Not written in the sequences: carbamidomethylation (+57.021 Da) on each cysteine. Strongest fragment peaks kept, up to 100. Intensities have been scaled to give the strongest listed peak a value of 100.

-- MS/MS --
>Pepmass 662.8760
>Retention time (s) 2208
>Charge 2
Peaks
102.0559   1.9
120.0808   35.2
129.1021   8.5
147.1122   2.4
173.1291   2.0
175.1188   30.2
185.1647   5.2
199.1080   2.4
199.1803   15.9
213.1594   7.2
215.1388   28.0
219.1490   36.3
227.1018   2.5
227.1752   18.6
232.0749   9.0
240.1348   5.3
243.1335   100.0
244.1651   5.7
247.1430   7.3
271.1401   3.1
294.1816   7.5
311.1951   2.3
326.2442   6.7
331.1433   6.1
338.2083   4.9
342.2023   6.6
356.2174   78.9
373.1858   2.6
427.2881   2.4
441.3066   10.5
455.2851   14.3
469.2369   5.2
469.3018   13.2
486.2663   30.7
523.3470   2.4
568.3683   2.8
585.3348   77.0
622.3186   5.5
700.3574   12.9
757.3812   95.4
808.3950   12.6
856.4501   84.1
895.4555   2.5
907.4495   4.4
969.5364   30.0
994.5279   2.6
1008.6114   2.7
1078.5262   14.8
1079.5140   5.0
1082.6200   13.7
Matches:
1) LELLVGDVPVDR, very high
Modifications: none
Chemical formula: C59H101N15O19
Theoretical neutral mass: 1323.7398 Da
Backbone bonds with an ion: 8 of 11
From protein: Ubiquitin family protein (BN1205_029400, A0A125YLN7)
Measured neutral mass: 1323.737 Da
Labelled peaks:
102.0559  immonium E
175.1188  y1
185.1647  LV-CO internal
199.1803  LL-CO internal
213.1594  LV internal
215.1388  a2
227.1752  LL internal
243.1335  b2
326.2442  LLV internal
338.2083  b3-H2O
356.2174  b3
441.3066  a4
455.2851  ELLV internal
469.2369  y4-NH3
469.3018  b4
486.2663  y4
568.3683  b5
585.3348  y5
700.3574  y6
757.3812  y7
856.4501  y8
969.5364  y9
1082.6200  y10

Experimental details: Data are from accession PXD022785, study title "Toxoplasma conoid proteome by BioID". Sample source (organism): Toxoplasma gondii RH. Experimental condition: strain: RH Δku80 TATi; material: tachyzoites; treatment: biotin; dose: 150 µM; time: 24 h; medium: ED1 medium in human foreskin fibroblasts; extract: streptavidin pulldown. Proteins were subjected to digestion with trypsin. The mass spectrometer was Q Exactive.